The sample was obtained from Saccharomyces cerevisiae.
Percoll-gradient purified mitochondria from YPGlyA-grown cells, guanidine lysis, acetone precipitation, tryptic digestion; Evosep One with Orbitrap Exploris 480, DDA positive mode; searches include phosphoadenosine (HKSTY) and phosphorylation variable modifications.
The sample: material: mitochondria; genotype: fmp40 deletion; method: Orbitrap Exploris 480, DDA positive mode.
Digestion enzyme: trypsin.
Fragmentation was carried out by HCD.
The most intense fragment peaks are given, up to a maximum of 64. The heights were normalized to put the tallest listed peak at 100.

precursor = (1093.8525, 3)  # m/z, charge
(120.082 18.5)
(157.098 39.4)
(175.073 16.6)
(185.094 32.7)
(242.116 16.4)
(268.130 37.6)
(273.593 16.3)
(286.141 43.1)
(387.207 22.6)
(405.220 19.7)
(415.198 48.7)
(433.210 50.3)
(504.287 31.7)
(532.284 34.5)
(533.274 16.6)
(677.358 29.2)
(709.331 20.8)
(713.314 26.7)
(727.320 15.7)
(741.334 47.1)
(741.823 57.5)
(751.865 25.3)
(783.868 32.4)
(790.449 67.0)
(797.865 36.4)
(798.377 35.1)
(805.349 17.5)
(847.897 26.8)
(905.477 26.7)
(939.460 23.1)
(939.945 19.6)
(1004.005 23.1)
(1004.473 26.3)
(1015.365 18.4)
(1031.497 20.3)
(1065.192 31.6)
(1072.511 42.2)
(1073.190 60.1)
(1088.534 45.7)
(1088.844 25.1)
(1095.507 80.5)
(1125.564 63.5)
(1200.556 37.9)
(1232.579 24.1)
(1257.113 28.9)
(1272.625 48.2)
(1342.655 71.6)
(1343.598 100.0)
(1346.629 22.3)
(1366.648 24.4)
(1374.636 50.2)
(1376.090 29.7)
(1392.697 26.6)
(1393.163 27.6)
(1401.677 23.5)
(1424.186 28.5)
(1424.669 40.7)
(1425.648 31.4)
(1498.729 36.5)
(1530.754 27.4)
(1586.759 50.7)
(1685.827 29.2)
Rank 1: SPTFVGDLTM(ox)AHEGIVGGAEFGYDISAGSISR plus a sodium ion in place of a proton (+21.982 Da), site not determined (prob. 40%)
Neutral mass: 3278.536 Da
Peak assignments: [(120.082, "immonium F"), (157.098, "a2"), (185.094, "b2"), (268.130, "b3-H2O"), (286.141, "b3"), (387.207, "y8-NH3(2+)"), (415.198, "b4-H2O"), (433.210, "b4"), (504.287, "a5"), (532.284, "b5"), (677.358, "y7"), (741.334, "b14(2+)"), (790.449, "y8"), (797.865, "b15(2+)"), (905.477, "y9"), (939.945, "b19(2+)"), (1004.473, "b20(2+)"), (1072.511, "y21(2+)"), (1125.564, "y11"), (1272.625, "y12"), (1374.636, "y27(2+)"), (1401.677, "y13"), (1424.186, "y28(2+)"), (1586.759, "y16"), (1685.827, "y17")]